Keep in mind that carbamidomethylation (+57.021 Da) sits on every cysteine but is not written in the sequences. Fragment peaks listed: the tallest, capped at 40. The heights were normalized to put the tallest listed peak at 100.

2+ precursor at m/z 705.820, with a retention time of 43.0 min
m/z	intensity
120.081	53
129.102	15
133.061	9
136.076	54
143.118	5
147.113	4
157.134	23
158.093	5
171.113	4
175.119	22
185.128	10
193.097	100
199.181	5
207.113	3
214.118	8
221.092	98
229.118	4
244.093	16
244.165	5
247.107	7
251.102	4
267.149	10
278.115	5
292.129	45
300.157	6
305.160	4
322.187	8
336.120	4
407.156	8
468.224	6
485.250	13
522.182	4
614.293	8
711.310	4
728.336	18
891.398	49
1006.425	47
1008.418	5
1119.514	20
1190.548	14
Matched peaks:
175.119  y1
322.187  y2
485.250  y3
614.293  y4
728.336  y5
891.398  y6
1006.425  y7
1119.514  y8
1190.548  y9
221.092  b2
292.129  b3
158.093  y1-NH3
305.160  y2-NH3
468.224  y3-NH3
711.310  y5-NH3
193.097  a2
157.134  AL-CO internal
185.128  AL internal
229.118  LD internal
244.093  NE internal
278.115  YN internal
300.157  ALD internal
407.156  YNE internal
522.182  DYNE internal
120.081  imm. F
136.076  imm. Y
Match: GYALDYNEYFR
Chance of being right: 99%
Close rivals: none found
PTMs: none; Theoretical neutral mass: 1409.6252 Da; Intensity explained: 88%

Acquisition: Organism(s): Homo sapiens. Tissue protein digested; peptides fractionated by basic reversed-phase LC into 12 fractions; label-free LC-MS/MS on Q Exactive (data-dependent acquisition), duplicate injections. The sample: material: lung tissue; clinical group: lung squamous cell carcinoma tumor; method: label-free LC-MS/MS, Q Exactive, basic reversed-phase fractionation; fraction: bRPLC fraction 08. Fragment ions were generated by HCD.